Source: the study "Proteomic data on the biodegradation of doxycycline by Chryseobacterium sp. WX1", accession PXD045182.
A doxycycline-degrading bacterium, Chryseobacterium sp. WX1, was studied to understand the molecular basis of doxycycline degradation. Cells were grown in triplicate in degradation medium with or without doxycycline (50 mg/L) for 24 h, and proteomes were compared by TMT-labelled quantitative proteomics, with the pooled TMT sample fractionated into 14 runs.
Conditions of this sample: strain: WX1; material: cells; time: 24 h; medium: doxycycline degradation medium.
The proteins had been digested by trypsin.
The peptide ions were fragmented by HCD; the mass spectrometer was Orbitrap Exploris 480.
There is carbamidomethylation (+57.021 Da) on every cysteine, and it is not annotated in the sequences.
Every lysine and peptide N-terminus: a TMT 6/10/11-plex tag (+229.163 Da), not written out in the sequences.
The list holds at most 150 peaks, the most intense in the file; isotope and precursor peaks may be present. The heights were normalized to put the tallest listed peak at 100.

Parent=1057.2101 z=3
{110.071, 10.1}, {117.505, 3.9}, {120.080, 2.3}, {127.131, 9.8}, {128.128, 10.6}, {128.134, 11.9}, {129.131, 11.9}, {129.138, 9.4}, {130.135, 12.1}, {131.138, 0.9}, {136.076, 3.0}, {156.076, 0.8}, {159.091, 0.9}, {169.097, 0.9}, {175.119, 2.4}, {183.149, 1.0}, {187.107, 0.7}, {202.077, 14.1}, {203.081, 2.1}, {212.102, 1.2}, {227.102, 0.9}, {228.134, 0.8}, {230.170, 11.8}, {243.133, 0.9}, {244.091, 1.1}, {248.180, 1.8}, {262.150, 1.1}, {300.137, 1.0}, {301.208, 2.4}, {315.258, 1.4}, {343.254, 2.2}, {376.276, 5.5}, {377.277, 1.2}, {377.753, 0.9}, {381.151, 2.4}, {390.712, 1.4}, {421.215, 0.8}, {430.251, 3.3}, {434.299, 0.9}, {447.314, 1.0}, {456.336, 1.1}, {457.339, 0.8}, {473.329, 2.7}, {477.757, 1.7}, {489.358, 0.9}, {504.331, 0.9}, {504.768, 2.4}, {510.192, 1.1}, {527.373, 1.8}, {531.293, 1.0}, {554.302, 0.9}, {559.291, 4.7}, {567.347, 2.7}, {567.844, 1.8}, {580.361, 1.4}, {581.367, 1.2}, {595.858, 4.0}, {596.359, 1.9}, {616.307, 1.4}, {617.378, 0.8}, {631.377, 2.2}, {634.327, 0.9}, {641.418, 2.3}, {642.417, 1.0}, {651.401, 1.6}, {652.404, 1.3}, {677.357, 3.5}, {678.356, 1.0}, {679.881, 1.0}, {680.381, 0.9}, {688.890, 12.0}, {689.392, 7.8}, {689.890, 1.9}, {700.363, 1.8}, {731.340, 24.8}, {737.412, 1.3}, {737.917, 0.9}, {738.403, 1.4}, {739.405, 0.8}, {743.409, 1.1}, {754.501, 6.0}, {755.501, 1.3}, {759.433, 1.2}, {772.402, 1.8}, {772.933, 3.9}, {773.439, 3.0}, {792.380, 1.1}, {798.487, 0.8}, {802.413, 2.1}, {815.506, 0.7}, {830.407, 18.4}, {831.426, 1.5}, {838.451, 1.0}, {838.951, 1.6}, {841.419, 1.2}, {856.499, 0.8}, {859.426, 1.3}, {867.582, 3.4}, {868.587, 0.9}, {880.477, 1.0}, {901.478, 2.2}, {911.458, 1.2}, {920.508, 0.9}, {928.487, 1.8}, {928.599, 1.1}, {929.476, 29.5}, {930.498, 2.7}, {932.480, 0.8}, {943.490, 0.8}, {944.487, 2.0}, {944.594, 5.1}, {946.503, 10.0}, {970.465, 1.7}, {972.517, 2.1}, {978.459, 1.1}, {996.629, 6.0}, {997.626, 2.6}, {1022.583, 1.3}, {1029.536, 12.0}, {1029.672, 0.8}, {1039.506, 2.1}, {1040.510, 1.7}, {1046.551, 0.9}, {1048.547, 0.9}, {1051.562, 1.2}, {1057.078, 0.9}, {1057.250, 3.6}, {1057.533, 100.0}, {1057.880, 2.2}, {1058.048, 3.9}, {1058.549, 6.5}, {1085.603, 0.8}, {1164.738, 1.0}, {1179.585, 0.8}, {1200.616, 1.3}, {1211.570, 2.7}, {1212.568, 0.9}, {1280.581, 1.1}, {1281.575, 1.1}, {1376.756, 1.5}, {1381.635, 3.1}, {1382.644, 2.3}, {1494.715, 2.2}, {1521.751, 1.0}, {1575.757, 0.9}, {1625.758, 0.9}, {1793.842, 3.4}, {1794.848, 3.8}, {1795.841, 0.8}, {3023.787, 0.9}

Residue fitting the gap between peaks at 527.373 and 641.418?
They sit 114.045 apart, and that matches asparagine (N) (residue mass 114.043).

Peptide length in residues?
Its length is 27 residues.

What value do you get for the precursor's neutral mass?
The m/z less the proton mass (1.00728), all multiplied by 3, is 3168.608 Da.

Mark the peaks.
imm(H) 110.071, reporter 127.131, reporter 128.128, reporter 128.134, reporter 129.131, reporter 129.138, reporter 130.135, reporter 131.138, imm(W) 159.091, y1 175.119, tag ion 230.170, int GAD 244.091, y2 262.150, int PAM 300.137, a1 315.258, b1 343.254, int HGAD 381.151, b2 456.336, b3 527.373, b8 2+ 567.347, b8 2+ iso1 567.844, b9 2+ 595.858, b9 2+ iso1 596.359, b10 2+ 631.377, b4 641.418, b4 iso1 642.417, y6 677.357, y6 iso1 678.356, b11-H2O 2+ 679.881, b11-H2O 2+ iso1 680.381, b11 2+ 688.890, b11 2+ iso1 689.392, b11 2+ iso2 689.890, b12 2+ 737.412, b12 2+ iso1 737.917, b5 754.501, b5 iso1 755.501, b13 2+ 772.933, b13 2+ iso1 773.439, y7 792.380, b14 2+ 838.451, b14 2+ iso1 838.951, b6 867.582, b6 iso1 868.587, y8 978.459, b7 996.629, b7 iso1 997.626, y11 1280.581, y11 iso1 1281.575, b11 1376.756, y12 1381.635, y12 iso1 1382.644, y13 1494.715, y14 1625.758, y16 1793.842, y16 iso1 1794.848, y16 iso2 1795.841

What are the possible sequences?
IIANLIEHGADPAMITSNTWDTNTVSR (prob. 99%)

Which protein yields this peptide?
Bifunctional oligoribonuclease/PAP phosphatase NrnA (EU348_01815, A0A411DHV8, Chryseobacterium indologenes), residues 188 to 214; number of other genes with the same peptide: 3.

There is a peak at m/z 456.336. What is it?
It is b2 at m/z 456.336: the first 2 residues (II), charge 1+.